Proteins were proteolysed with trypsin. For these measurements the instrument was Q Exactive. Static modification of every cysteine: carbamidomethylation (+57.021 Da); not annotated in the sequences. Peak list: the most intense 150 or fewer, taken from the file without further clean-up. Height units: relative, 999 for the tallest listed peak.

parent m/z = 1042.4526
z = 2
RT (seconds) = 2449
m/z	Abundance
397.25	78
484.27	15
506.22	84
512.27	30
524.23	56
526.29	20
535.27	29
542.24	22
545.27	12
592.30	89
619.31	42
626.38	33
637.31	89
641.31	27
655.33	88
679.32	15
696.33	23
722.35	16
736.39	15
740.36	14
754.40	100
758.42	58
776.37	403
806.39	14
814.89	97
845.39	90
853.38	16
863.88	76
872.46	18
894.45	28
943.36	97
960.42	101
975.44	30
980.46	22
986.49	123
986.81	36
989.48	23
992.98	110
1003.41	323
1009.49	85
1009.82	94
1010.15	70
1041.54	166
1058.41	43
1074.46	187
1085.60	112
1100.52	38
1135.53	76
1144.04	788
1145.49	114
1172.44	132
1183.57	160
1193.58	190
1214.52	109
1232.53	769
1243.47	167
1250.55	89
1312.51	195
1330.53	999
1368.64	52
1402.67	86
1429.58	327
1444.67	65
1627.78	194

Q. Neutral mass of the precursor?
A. The m/z less the proton mass (1.00728), all multiplied by 2, is 2082.891 Da.

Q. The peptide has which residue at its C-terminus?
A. R = arginine.

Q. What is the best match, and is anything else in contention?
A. ELDPSLVSANDS(ph)PSGMQTR
Match confidence: 99%

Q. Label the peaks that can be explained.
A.
* 1330.53 = y12
* 1232.53 = y12-H3PO4
* 776.37 = y7
* 1429.58 = y13
* 1312.51 = y12-H2O
* 1074.46 = y10-H3PO4
* 1243.47 = y11
* 1172.44 = y10
* 1145.49 = y11-H3PO4
* 960.42 = y9-H3PO4
* 754.40 = b7
* 943.36 = y8
* 814.89 = y16-H3PO4++
* 845.39 = y8-H3PO4
* 592.30 = y5
* 637.31 = b6-H2O
* 655.33 = b6
* 1009.49 = b10-NH3
* 863.88 = y16++
* 1444.67 = y14-H3PO4
* 524.23 = b5-H2O
* 1058.41 = y9
* 535.27 = y4
* 894.45 = b9-H2O
* 542.24 = b5
* 679.32 = y6
* 484.27 = internal-PSLVS
* 736.39 = b7-H2O

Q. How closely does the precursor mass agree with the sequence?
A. Theoretical m/z 1042.4537; mass error -1.1 ppm.

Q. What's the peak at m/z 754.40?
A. Identity of m/z 754.40: b7 - the first 7 residues (ELDPSLV), charge 1+.

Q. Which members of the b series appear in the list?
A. b5, b6 and b7.